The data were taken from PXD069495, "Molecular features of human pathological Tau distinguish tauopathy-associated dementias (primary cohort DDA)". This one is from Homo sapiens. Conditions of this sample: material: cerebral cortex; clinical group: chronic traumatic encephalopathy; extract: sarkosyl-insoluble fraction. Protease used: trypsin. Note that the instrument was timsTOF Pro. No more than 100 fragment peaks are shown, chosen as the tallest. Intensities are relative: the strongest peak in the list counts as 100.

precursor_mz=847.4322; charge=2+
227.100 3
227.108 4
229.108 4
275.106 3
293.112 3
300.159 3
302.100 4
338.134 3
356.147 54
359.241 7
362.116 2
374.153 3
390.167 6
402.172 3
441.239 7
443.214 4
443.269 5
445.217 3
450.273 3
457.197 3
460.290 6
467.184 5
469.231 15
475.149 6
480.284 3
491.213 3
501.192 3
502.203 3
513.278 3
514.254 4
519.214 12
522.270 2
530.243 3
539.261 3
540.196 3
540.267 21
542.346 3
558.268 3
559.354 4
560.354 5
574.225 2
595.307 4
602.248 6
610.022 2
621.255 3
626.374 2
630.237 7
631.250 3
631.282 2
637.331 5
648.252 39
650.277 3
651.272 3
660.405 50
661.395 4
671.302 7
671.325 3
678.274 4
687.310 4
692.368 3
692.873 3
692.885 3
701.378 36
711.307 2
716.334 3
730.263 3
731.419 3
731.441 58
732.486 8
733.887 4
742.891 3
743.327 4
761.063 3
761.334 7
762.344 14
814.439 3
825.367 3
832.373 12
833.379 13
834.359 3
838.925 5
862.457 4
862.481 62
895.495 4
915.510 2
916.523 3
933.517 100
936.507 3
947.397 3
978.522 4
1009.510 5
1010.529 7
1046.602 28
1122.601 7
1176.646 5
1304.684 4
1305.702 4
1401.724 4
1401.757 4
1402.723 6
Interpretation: (+27.99)-YTPEEIAMATVTALR
P(correct): 85%
Other candidates: anything else (15%)
Formula: C74H120N18O25S
Theoretical neutral mass: 1692.8393 Da
Cleavages seen: 11 of 14
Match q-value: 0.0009
Protein match: Fructose-bisphosphate aldolase C (ALDOC, P09972)
Position in protein: 244-258
Measured neutral mass: 1692.850 Da
Order taken from the database: Y1-T2, A13-R15
Peaks accounted for:
933.517 y9
862.481 y8
731.441 y7
356.147 int(PEE)
660.405 y6
648.252 b5
701.378 y13 2+
1046.602 y10
540.267 int(PEEIA)
469.231 int(PEEI)
832.373 b7
519.214 b4
359.241 y3
671.302 int(PEEIAM)
761.334 b6
630.237 b5-H2O
460.290 y4
390.167 b3
1402.723 y13 13C
838.925 precursor-NH3 2+
443.269 y4-NH3
559.354 y5
743.327 b6-H2O
1401.724 y13
1304.684 y12
443.214 int(EEIA)
293.112 b2
491.213 a4
692.873 y13-H2O 2+ 13C
275.106 b2-H2O
742.891 y14-H2O 2+
338.134 int(PEE-H2O)
501.192 b4-H2O
692.368 y13-H2O 2+
915.510 y9-H2O